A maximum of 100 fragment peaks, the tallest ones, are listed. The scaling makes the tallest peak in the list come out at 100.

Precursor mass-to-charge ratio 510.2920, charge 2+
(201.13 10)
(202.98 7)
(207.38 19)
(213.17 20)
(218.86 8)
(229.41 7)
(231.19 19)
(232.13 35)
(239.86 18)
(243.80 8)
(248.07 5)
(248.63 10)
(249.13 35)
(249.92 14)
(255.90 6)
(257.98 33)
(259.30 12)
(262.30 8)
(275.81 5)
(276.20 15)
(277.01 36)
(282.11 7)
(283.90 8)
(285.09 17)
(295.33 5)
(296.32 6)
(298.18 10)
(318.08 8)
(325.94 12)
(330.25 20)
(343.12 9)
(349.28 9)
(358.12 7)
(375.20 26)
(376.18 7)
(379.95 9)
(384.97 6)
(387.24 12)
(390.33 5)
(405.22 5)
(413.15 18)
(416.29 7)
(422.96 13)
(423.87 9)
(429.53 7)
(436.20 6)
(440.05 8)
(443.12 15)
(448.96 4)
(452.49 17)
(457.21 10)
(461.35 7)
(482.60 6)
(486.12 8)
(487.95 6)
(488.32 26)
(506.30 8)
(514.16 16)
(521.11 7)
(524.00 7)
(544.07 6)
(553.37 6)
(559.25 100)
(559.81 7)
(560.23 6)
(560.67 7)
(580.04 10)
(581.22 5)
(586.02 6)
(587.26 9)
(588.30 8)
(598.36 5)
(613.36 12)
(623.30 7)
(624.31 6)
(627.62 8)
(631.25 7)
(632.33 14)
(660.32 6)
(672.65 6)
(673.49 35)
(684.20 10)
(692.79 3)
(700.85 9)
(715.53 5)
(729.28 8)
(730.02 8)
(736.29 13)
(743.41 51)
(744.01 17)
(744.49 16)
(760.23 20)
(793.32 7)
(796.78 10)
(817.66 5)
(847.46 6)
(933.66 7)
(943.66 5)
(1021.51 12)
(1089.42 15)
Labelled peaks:
y(2)+	276.20
y(3)+	375.20
y(4)+	488.32
y(5)+	559.25
y(7)+	743.41
b(2)+	277.01
b(4)+	461.35
y(3)-NH3+	358.12
b(3)-H2O+	330.25
b(4)-H2O+	443.12
b(5)-H2O+	514.16
a(2)+	249.13
y(3)+ 13C	376.18
Leading candidate: EFALAIVEK - firm
Modified residues: none
Elemental formula: C48H78N10O14
Calculated monoisotopic mass: 1018.5699 Da
Error: -0.4 ppm
Matched intensity: 30%
Cleavages seen: 5 of 8
Peptide ends: one end was not made by the enzyme

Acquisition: This sample is of Arabidopsis thaliana origin. The proteins had been digested by trypsin. Fragmentation was carried out by HCD, with Orbitrap Fusion as the instrument. MS2 resolution: low (0.5 m/z tolerance).